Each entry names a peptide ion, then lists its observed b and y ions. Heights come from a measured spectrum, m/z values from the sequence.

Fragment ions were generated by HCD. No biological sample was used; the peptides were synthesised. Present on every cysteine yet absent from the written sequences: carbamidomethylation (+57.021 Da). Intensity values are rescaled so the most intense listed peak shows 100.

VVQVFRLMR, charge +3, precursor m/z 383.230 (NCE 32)
175.119 35 y1
199.144 7 b2
210.125 3 y3++
306.159 6 y2
327.203 3 b3
361.710 9 y5++
411.244 24 y6++
419.243 12 y3
475.274 100 y7++
524.808 78 y8++
575.345 1 y4
722.413 2 y5
821.481 2 y6

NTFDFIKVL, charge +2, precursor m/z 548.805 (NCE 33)
132.102 24 y1
216.098 94 b2
231.170 28 y2
359.265 100 y3
363.166 21 b3
472.349 27 y4
619.418 17 y5
734.445 50 y6
738.346 22 b6
881.513 53 y7
965.509 17 b8

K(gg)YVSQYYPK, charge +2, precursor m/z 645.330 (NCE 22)
147.113 4 y1
244.166 100 y2
406.208 44 b2
407.229 24 y3
505.277 59 b3
570.292 10 y4
572.277 3 b8++
592.309 7 b4
698.351 9 y5
720.367 8 b5
785.383 75 y6
883.431 17 b6
884.451 95 y7
1046.494 66 b7
1047.515 40 y8
1143.547 2 b8

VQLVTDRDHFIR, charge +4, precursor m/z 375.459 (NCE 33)
175.119 44 y1
228.134 8 b2
281.824 1 y6+++
286.669 4 y4++
288.203 14 y2
341.218 1 b3
344.182 1 y5++
353.849 4 y8+++
386.872 3 y9+++
422.233 30 y6++
435.271 21 y3
479.746 14 y7++
530.270 100 y8++
572.330 33 y4
579.804 67 y9++
636.346 7 y10++
687.357 6 y5
700.376 2 y11++

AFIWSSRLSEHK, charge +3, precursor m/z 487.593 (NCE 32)
147.113 14 y1
219.113 36 b2
284.172 16 y2
332.197 4 b3
413.214 1 y3
428.735 2 y7++
472.251 27 y8++
500.246 2 y4
565.291 100 y9++
613.330 13 y5
621.833 75 y10++
695.367 8 y11++
856.464 3 y7
943.496 18 y8
1129.575 7 y9